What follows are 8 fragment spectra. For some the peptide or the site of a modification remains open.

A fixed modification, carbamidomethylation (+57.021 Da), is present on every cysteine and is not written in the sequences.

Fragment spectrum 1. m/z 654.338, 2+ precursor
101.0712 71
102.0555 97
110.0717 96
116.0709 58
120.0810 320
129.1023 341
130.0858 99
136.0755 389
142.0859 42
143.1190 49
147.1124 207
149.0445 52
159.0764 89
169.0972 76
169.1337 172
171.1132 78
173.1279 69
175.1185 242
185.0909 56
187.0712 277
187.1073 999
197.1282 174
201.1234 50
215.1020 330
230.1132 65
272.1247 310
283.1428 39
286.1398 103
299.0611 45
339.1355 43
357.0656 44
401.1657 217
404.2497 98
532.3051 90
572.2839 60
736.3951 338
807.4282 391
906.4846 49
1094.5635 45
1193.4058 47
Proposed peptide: DVGEVAGFGATGVK selected as M+1
Assignment confidence: high
Lower-ranked matches: none found
Assigned peaks: imm(E) = 102.06 | imm(F) = 120.08 | y_1-H2O = 129.10 | y_1-NH3 = 130.09 | internal VA-CO = 143.12 | y_1 = 147.11 | internal TG = 159.08 | internal VA = 171.11 | internal GE = 187.07 | a_2 = 187.11 | b_2 = 215.10 | internal GAT = 230.11 | b_3 = 272.12 | internal VGE = 286.14 | b_4 = 401.17 | y_4 = 404.25 | y_6 = 532.31 | y_8 = 736.40 | y_9 = 807.43

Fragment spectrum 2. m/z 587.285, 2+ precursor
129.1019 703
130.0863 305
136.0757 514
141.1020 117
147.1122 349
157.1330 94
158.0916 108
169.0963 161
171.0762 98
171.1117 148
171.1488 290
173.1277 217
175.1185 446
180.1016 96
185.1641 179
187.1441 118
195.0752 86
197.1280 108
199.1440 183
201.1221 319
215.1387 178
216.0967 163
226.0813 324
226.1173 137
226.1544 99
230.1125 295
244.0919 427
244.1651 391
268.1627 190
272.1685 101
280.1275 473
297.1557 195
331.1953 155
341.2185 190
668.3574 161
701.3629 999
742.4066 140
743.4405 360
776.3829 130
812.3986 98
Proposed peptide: ENVEPSWSPK selected as M+1
Assignment confidence: high
Lower-ranked matches: none found
Assigned peaks: y_1-H2O = 129.10 | y_1-NH3 = 130.09 | y_1 = 147.11 | a_2 = 216.10 | b_2-H2O = 226.08 | y_2-H2O = 226.15 | b_2 = 244.09 | y_2 = 244.17 | y_3 = 331.20 | y_6 = 701.36 | y_7-H2O = 812.40

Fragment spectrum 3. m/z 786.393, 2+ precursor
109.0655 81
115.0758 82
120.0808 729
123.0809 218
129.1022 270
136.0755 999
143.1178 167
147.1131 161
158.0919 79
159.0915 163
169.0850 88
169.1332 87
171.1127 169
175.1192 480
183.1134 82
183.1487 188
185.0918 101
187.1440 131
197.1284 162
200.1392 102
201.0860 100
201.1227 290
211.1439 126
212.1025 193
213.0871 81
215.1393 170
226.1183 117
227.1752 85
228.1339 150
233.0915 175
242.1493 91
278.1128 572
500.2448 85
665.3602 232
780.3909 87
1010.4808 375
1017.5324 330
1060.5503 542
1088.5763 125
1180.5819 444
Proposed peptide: YNIGLTEDLFTER selected as M+1
Assignment confidence: high
Lower-ranked matches: none found
Assigned peaks: imm(F) = 120.08 | imm(Y) = 136.08 | internal IG-CO = 143.12 | y_1-NH3 = 158.09 | internal IG = 171.11 | y_1 = 175.12 | internal LT-CO = 187.14 | internal LT-H2O = 197.13 | internal NI-CO = 200.14 | internal LT = 215.14 | internal NI = 228.13 | b_2 = 278.11 | y_5 = 665.36 | y_6 = 780.39 | y_8 = 1010.48 | y_10 = 1180.58

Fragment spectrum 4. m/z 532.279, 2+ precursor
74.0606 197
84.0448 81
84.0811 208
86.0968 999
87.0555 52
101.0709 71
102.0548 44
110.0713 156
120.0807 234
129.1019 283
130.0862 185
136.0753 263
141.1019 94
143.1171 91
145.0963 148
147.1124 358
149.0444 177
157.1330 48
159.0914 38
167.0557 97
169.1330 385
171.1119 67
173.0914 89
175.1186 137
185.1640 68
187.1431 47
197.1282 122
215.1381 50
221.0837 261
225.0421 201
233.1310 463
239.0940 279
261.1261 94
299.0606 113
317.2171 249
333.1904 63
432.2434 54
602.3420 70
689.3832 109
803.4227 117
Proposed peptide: M[+15.9949]LNSGLDGIK
Assignment confidence: high
Lower-ranked matches: none found
Assigned peaks: imm(K-NH3) = 84.08 | imm(L/I) = 86.10 | imm(N) = 87.06 | y_1-H2O = 129.10 | y_1-NH3 = 130.09 | y_1 = 147.11 | b_2-CH4SO = 197.13 | a_2 = 233.13 | b_2 = 261.13 | y_3 = 317.22 | y_4 = 432.24 | y_7 = 689.38 | y_8 = 803.42

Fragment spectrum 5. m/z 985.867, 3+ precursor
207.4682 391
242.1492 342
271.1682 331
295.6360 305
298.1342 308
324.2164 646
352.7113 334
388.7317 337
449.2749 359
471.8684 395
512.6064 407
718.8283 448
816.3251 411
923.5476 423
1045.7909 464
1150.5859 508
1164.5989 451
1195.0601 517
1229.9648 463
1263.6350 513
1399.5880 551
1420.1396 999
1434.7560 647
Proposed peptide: LALQAAELLQQAAAEGIVNQEFADSLLK selected as M+1
Assignment confidence: low
Lower-ranked matches: none found
Assigned peaks: b_9 = 923.55 | y_10 = 1164.60 | y_11 = 1263.64

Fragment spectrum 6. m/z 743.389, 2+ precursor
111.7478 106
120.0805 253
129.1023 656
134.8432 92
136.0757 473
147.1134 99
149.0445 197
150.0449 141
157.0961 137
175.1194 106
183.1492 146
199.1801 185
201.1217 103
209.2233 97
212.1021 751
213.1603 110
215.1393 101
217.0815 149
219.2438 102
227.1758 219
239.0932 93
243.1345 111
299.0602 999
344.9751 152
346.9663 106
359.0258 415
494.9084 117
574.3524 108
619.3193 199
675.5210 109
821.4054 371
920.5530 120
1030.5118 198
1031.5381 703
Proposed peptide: IEPNPLTTPPSYR selected as M+1
Assignment confidence: medium
Lower-ranked matches: none found
Assigned peaks: imm(Y) = 136.08 | y_1 = 175.12 | a_2 = 215.14 | b_2 = 243.13 | y_5 = 619.32 | y_7 = 821.41 | y_9 = 1031.54

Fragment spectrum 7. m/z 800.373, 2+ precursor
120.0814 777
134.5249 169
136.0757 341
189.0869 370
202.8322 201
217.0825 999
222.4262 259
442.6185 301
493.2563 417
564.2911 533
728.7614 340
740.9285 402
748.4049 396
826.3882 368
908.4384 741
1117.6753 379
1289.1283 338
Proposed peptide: SEVNNFCLAAGFNR selected as M+1
Assignment confidence: fairly high
Lower-ranked matches: none found
Assigned peaks: imm(F) = 120.08 | a_2 = 189.09 | b_2 = 217.08 | y_4 = 493.26 | y_5 = 564.29 | y_7 = 748.40 | y_8 = 908.44

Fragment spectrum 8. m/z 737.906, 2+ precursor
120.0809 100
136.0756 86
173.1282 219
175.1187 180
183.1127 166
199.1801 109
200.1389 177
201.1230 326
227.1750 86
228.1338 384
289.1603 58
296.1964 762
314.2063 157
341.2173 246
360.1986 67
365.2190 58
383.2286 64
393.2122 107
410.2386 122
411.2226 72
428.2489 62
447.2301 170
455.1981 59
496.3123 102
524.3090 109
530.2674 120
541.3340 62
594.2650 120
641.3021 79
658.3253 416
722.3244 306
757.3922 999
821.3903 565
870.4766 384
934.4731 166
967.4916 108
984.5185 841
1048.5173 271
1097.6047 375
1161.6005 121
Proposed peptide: TLVLNEDM[+15.9949]RVLR
Assignment confidence: low
Lower-ranked matches: none found
Assigned peaks: y_1 = 175.12 | b_3-H2O = 296.20 | b_3 = 314.21 | b_5-NH3 = 524.31 | b_5 = 541.33 | y_7-CH4SO = 870.48 | y_7 = 934.47 | y_8-CH4SO = 984.52 | y_8 = 1048.52 | y_9-CH4SO = 1097.60 | y_9 = 1161.60

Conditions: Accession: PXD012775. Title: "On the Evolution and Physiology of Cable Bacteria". The sample is from Candidatus Electronema. Enzyme: trypsin. Acquired on Q Exactive. Fragment peaks have been charge-reduced to 1+ wherever their charge could be determined.